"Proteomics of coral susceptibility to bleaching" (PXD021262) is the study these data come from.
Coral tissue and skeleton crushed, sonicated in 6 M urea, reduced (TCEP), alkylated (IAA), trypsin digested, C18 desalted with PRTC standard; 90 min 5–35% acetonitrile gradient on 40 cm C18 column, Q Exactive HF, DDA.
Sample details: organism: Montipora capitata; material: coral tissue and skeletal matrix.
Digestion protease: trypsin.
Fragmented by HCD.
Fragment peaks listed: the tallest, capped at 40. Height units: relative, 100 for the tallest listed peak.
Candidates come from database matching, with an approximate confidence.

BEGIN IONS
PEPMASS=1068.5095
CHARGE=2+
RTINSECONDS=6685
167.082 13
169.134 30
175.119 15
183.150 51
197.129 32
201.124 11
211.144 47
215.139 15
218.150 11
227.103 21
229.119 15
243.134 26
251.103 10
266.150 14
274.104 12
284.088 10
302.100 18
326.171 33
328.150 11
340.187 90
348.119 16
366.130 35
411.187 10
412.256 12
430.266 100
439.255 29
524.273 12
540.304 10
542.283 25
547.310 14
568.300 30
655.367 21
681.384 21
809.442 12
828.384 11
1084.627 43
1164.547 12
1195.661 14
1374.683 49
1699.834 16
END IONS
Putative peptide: YSDAPVEPLDEEMLSELAK
Confidence: good
Calculated mass: 2134.9980 Da
Error: +3.0 ppm
Cleavages seen: 7 of 18
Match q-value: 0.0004
Observed mass: 2135.004 Da
Explained peaks:
- 201.124: y2-NH3
- 218.150: y2
- 251.103: b2
- 348.119: b3-H2O
- 366.130: b3
- 547.310: y5
- 1164.547: y10
- 1374.683: y12
- 1699.834: y15